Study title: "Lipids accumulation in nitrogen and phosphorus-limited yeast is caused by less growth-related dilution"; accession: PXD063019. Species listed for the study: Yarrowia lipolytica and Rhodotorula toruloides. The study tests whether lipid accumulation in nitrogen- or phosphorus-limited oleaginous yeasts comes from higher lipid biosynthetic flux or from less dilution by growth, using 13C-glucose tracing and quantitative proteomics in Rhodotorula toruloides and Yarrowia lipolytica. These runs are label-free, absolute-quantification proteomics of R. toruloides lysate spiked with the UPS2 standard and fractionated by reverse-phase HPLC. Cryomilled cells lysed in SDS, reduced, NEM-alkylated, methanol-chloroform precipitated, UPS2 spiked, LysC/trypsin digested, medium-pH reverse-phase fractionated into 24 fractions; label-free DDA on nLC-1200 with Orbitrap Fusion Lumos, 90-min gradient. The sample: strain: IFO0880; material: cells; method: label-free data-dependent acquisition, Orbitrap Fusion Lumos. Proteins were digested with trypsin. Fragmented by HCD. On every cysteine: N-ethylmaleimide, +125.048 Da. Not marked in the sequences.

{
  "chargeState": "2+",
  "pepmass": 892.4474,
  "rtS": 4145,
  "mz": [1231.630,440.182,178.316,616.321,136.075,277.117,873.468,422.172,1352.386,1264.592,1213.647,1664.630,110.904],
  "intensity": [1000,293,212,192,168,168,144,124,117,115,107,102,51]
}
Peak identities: immonium Y 136.075, b2 277.117, b3-H2O 422.172, b3 440.182, y11++ 616.321, y11 1231.630
What it could be: {"EFYIPTESSSVHFLK": 0.60}
Observed mass: 1782.880 Da